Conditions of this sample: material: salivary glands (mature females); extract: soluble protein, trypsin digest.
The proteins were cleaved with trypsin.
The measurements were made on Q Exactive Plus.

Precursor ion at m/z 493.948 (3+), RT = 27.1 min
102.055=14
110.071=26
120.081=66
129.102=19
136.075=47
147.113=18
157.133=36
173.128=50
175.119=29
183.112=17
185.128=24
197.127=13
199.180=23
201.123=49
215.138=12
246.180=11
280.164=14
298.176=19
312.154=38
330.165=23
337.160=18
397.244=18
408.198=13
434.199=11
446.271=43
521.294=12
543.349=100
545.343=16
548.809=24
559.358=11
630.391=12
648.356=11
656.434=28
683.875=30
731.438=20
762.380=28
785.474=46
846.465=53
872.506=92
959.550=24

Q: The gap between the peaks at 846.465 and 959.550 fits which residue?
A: A residue mass of 113.084, that of leucine or isoleucine (L/I), matches the observed gap of 113.085.

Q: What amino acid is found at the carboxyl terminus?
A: Arginine, symbol R.

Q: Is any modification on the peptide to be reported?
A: Yes, specifically deamidation on N7.

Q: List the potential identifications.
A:
  IAAQHLN(deam)TAISALR (99%)

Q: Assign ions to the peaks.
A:
| m/z | ion |
|---|---|
| 110.071 | immonium H |
| 157.133 | a2 |
| 175.119 | y1 |
| 185.128 | b2 |
| 312.154 | LN(deam)T-18 internal |
| 330.165 | LN(deam)T internal |
| 337.160 | AQH internal |
| 408.198 | AAQH internal |
| 446.271 | y4 |
| 548.809 | y10(2+) |
| 559.358 | y5 |
| 630.391 | y6 |
| 648.356 | y12(2+) |
| 683.875 | y13(2+) |
| 731.438 | y7 |
| 846.465 | y8 |
| 959.550 | y9 |

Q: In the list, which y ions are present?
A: y1, y4, y5, y6, y7, y8, y9, y10, y12 and y13.

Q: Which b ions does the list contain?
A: b2.

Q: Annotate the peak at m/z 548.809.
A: The ion y10(2+) gives the peak at m/z 548.809; it corresponds to the last 10 residues (HLNTAISALR), charge 2+.